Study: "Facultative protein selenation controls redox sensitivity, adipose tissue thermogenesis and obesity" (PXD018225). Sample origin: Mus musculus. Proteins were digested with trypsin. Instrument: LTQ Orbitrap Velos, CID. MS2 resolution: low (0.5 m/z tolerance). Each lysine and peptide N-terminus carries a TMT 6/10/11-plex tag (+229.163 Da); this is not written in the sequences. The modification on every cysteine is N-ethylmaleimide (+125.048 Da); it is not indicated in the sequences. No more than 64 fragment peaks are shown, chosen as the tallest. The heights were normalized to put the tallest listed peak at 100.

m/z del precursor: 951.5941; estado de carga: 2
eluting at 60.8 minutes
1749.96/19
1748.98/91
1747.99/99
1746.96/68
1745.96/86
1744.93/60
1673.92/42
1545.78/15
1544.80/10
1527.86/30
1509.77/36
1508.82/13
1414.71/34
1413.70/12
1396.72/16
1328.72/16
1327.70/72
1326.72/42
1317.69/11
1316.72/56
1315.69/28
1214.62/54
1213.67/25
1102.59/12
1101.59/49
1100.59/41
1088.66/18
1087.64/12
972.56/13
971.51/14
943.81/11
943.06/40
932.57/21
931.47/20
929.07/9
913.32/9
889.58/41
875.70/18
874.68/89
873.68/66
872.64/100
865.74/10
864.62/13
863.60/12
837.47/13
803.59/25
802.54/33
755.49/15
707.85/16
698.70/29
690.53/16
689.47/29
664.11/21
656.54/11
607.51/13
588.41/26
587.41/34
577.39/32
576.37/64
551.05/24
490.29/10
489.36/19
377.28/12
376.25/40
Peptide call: KCGVEIISLK (prob. 99%)
Molecular formula: C78[13C]12H155N16[15N]3O22S | Monoisotopic mass: 1901.1628 Da | Error: +5.7 ppm | Bond coverage: 9 of 9 | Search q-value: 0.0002 | Source protein: Long-chain-fatty-acid--CoA ligase 1 (Acsl1, P41216) | Position in protein: 241-250 | Observed mass: 1901.174 Da | Order not shown by the fragments: none
Marked peaks:
- y1, 376.25
- y1 isotope, 377.28
- y2, 489.36
- y3, 576.37
- y3 isotope, 577.39
- b1, 587.41
- b6^2, 607.51
- b7^2, 664.11
- y4, 689.47
- y4 isotope, 690.53
- y5, 802.54
- b3, 872.64
- b3 isotope, 873.68
- y6, 931.47
- b4, 971.51
- y8, 1087.64
- b5, 1100.59
- b6, 1213.67
- y9, 1315.69
- b7, 1326.72
- b8-NH3, 1396.72
- b8, 1413.70
- b9-H2O, 1508.82